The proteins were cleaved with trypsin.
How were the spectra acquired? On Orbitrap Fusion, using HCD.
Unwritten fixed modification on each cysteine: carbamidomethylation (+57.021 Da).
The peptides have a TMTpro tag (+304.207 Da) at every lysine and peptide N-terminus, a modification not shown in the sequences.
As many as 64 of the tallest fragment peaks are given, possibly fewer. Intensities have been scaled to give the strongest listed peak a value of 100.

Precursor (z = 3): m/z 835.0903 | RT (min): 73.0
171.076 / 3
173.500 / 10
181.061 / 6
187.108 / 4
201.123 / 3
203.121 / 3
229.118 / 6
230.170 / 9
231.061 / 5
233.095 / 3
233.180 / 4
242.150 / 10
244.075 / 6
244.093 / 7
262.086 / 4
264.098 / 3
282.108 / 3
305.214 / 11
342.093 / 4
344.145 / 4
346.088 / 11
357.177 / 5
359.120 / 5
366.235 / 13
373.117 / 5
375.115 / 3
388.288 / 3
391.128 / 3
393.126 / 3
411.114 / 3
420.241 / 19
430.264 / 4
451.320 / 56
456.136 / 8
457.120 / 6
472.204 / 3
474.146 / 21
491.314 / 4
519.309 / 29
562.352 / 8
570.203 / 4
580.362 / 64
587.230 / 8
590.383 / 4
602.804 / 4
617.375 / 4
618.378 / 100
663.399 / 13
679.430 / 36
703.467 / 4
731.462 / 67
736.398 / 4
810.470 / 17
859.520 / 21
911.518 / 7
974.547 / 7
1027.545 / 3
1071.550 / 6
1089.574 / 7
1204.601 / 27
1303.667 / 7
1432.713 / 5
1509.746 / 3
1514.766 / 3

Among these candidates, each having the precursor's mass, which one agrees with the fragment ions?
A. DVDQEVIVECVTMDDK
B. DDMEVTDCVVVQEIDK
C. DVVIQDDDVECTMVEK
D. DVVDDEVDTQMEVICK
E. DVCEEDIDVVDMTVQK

DVVIQDDDVECTMVEK, labeled C. Compare the matched b and y ions: 3 for A, 4 for B, 16 for C, 4 for D and 3 for E.

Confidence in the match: high, 99%
Peak identities: {"VE-CO internal": 201.12, "VE internal": 229.12, "DD internal": 231.06, "TM internal": 233.10, "IQ internal": 242.15, "CT-H2O internal": 244.08, "QD internal": 244.09, "CT internal": 262.09, "whole tag": 305.21, "DVE internal": 344.15, "DDD internal": 346.09, "IQD internal": 357.18, "QDD internal": 359.12, "ECT-H2O internal": 373.12, "CTM-H2O internal": 375.12, "ECT internal": 391.13, "CTM internal": 393.13, "b1+": 420.24, "y1+": 451.32, "IQDD internal": 472.20, "QDDD internal": 474.15, "a2+": 491.31, "b2+": 519.31, "y2-H2O+": 562.35, "y2+": 580.36, "a3+": 590.38, "b3+": 618.38, "y3+": 679.43, "a4+": 703.47, "b4+": 731.46, "y4+": 810.47, "b5+": 859.52, "y5+": 911.52, "b6+": 974.55, "y6+": 1071.55, "b7+": 1089.57, "b8+": 1204.60, "b9+": 1303.67, "b10+": 1432.71}